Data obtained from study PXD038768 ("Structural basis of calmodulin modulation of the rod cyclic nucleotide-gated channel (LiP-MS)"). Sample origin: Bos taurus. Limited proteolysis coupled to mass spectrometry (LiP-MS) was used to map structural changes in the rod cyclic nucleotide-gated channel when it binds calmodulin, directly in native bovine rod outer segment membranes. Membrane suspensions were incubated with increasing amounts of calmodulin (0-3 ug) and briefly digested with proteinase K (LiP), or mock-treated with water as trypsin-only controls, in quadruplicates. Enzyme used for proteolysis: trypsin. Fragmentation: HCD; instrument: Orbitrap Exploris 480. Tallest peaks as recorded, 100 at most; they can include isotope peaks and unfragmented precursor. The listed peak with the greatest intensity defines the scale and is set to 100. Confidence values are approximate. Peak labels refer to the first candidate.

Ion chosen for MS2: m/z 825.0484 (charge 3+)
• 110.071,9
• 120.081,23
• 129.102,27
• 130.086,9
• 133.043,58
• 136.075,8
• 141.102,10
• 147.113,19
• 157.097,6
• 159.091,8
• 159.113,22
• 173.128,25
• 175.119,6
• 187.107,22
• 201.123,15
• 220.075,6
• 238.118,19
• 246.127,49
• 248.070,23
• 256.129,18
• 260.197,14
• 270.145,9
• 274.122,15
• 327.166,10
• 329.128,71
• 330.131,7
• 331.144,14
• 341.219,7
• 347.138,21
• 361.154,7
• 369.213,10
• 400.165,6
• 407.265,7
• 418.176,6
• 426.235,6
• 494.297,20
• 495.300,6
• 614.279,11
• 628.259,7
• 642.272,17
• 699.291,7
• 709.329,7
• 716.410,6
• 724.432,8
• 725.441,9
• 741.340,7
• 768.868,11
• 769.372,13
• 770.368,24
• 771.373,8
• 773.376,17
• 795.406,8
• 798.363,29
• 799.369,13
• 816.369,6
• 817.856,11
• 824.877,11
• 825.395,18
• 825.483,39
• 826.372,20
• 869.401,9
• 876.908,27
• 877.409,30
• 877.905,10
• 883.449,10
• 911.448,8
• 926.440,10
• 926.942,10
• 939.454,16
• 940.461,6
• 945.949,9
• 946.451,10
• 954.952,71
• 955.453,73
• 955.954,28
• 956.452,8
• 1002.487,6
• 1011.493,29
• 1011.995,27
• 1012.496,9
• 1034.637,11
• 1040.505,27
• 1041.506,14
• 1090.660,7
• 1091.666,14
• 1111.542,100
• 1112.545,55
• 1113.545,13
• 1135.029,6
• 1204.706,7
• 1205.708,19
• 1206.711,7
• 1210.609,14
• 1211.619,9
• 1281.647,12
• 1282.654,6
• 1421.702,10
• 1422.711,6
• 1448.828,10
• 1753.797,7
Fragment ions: 120.081 is immonium F, 129.102 is y1-H2O, 130.086 is y1-NH3, 133.043 is immonium C(cam), 147.113 is y1, 159.091 is immonium W, 159.113 is a2, 187.107 is b2, 260.197 is y2, 329.128 is b3-H2O, 330.131 is b3-H2O 13C, 331.144 is internal C[+57.0215]LG, 347.138 is b3, 361.154 is internal SC[+57.0215]L, 407.265 is y3, 418.176 is internal SC[+57.0215]LG, 494.297 is y4, 495.300 is y4 13C, 795.406 is y6, 939.454 is y8, 940.461 is y8 13C, 1040.505 is y9, 1041.506 is y9 13C, 1111.542 is y10, 1112.545 is y10 13C, 1113.545 is y10 13C2, 1210.609 is y11, 1211.619 is y11 13C, 1281.647 is y12, 1282.654 is y12 13C
Plausible peptides:
1. VSC[+57.0215]LGVTDD[+57.0215]GMAVATGSWDSFLK - outside chance, 20%
2. VSC[+57.0215]LGVTD[+57.0215]DGMAVATGSWDSFLK - outside chance, 20%
3. VSC[+57.0215]LGVTDDGM[+57.0215]AVATGSWDSFLK - outside chance, 15%
Precursor neutral mass: 2472.123 Da